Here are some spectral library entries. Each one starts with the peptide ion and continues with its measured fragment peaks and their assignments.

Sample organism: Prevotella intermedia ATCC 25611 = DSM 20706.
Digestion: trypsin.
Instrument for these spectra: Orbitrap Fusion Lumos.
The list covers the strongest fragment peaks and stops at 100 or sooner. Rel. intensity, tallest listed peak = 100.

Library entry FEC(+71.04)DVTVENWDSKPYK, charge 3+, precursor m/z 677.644
> 110.0711, 4
> 120.0807, 100 imm F
> 129.1022, 14 y1-H2O
> 130.0320, 5
> 130.0651, 8
> 130.0862, 6 y1-NH3
> 136.0757, 6 imm Y
> 147.0586, 20
> 147.1128, 12 y1
> 159.0916, 28 imm W
> 173.1284, 11 int. VT-CO
> 185.0558, 5
> 186.0913, 11
> 187.0869, 4
> 187.1078, 6 int. DV-CO
> 201.1234, 11 int. VT
> 215.1028, 5 int. DV
> 216.1343, 7 int. SK
> 226.0822, 4 int. EN-H2O
> 229.1186, 4 int. VE
> 233.1284, 5 int. PY-CO
> 244.0932, 5 int. EN
> 249.1236, 76 a2
> 261.1238, 6 int. PY
> 263.1397, 8
> 273.1351, 4 int. NW-CO
> 274.1190, 15 int. WD-CO
> 277.1185, 34 b2
> 284.1035, 4
> 290.0808, 40 int. C(+71.04)D
> 296.0884, 4
> 298.1401, 7 int. DVT-H2O
> 301.1299, 6 int. NW
> 302.1140, 8 int. WD
> 310.1765, 7 y2
> 316.1504, 6 int. DVT
> 319.1371, 4
> 361.1544, 7
> 389.1492, 25 int. C(+71.04)DV
> 389.2198, 5 y3-H2O
> 397.2088, 6
> 401.1130, 10 int. EC(+71.04)D-H2O
> 407.2294, 57 y3
> 416.1572, 4 int. NWD
> 419.1237, 7 int. EC(+71.04)D
> 432.2563, 4
> 451.1650, 7 b3
> 472.1867, 20
> 490.1971, 10 int. C(+71.04)DVT
> 503.1878, 4 int. NWDS
> 518.1927, 5 int. EC(+71.04)DV
> 519.2567, 5 y8²⁺
> 535.3245, 8 y4
> 566.1921, 11 b4
> 571.2544, 7
> 574.7737, 5 y9-H2O²⁺
> 583.2186, 6
> 583.7772, 4 y9²⁺
> 589.2658, 4
> 601.2301, 7
> 622.3568, 28 y5
> 631.2863, 4
> 633.3116, 6 y10²⁺
> 637.2662, 6 a5
> 649.2301, 4
> 665.2609, 7 b5
> 681.3492, 9
> 683.8360, 16 y11²⁺
> 733.3703, 7 y12²⁺
> 733.8723, 7 y12²⁺ M+1
> 737.3835, 35 y6
> 748.2973, 13 b6-H2O
> 766.3080, 6 b6
> 766.4019, 11
> 790.8849, 8 y13²⁺
> 791.3862, 11 y13²⁺ M+1
> 817.8890, 7
> 823.4243, 10
> 847.3672, 5 b7-H2O
> 857.9354, 5
> 858.4272, 8
> 866.9404, 34
> 869.3977, 5 y14-NH3²⁺
> 877.9065, 18 y14²⁺
> 878.4088, 21 y14²⁺ M+1
> 917.5068, 4
> 923.4621, 24 y7
> 942.4247, 7 y15²⁺
> 1020.4811, 8 y8-NH3
> 1037.5050, 28 y8
> 1147.5554, 6
> 1148.5416, 8 y9-H2O
> 1149.5276, 14 y9-NH3
> 1166.5481, 43 y9
> 1248.5923, 4 y10-NH3
> 1265.6165, 20 y10
> 1349.6443, 6 y11-NH3
> 1361.6897, 5
> 1366.6630, 26 y11
> 1465.7316, 5 y12
ID confidence: 90%

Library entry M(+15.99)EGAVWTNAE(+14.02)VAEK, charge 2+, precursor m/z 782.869
> 116.0703, 6
> 129.1020, 11 y1-H2O
> 130.0860, 5 y1-NH3
> 147.1125, 15 y1
> 159.0915, 11 imm W
> 167.0813, 5
> 185.0555, 5
> 185.0919, 14
> 195.0763, 6
> 200.1028, 4
> 213.0868, 8 b2-CH4SO
> 216.0976, 3 int. TN
> 228.1341, 4 int. GAV
> 231.0794, 3
> 240.1342, 3
> 242.0770, 7
> 249.0903, 36 a2
> 258.1086, 6 int. EGA
> 258.1447, 11 y2-H2O
> 259.0746, 23 b2-H2O
> 260.0585, 3
> 268.0927, 12
> 270.1084, 13 b3-CH4SO
> 276.1554, 13 y2
> 277.0852, 88 b2
> 279.0811, 3
> 286.1554, 3 int. VW
> 287.1351, 8 int. TNA
> 288.1348, 3 int. WT
> 311.1713, 6
> 313.1144, 6
> 313.1507, 4
> 314.1714, 3 int. AE(+14.02)V
> 316.0964, 6 b3-H2O
> 324.1195, 5
> 329.1457, 10 int. NAE(+14.02)
> 329.1821, 5 y3-H2O
> 334.1068, 87 b3
> 336.1040, 3
> 339.1664, 8
> 341.1456, 18 b4-CH4SO
> 347.1927, 42 y3
> 357.1768, 6 int. EGAV
> 367.1613, 8
> 369.1231, 3
> 377.1490, 25 a4
> 385.1716, 3
> 387.1334, 6 b4-H2O
> 402.1767, 3 int. WTN
> 405.1440, 92 b4
> 407.1441, 5
> 412.2188, 4
> 428.2137, 6 int. NAE(+14.02)V
> 430.1934, 11 int. TNAE(+14.02)
> 440.2141, 12 b5-CH4SO
> 446.2610, 32 y4
> 459.1913, 5
> 473.2145, 8 int. WTNA
> 476.2176, 20 a5
> 486.2018, 4 b5-H2O
> 504.2127, 18 b5
> 511.2517, 3
> 512.2372, 4
> 525.2446, 3
> 529.2623, 8
> 546.2018, 4
> 553.2402, 4
> 572.2849, 3
> 582.2929, 3
> 588.2780, 4
> 589.3196, 22 y5
> 600.2986, 4
> 616.2726, 9
> 626.2930, 7 b6-CH4SO
> 660.3565, 20 y6
> 662.2967, 3 a6
> 670.3214, 4
> 687.3455, 3
> 690.2904, 4 b6
> 697.3312, 5
> 698.3183, 6
> 714.3438, 3
> 715.3416, 14
> 774.3989, 28 y7
> 786.3787, 5
> 858.4265, 4 y8-NH3
> 875.4470, 70 y8
> 900.5134, 3
> 901.5190, 4
> 915.4230, 4
> 1043.5150, 5 y9-H2O
> 1044.5093, 7 y9-NH3
> 1061.5260, 100 y9
> 1160.5939, 40 y10
> 1231.6312, 11 y11
> 1232.6332, 11 y11 M+1
> 1288.6522, 24 y12
> 1417.6941, 3 y13
> 1418.6938, 3 y13 M+1
> 1427.6758, 3
ID confidence: 90%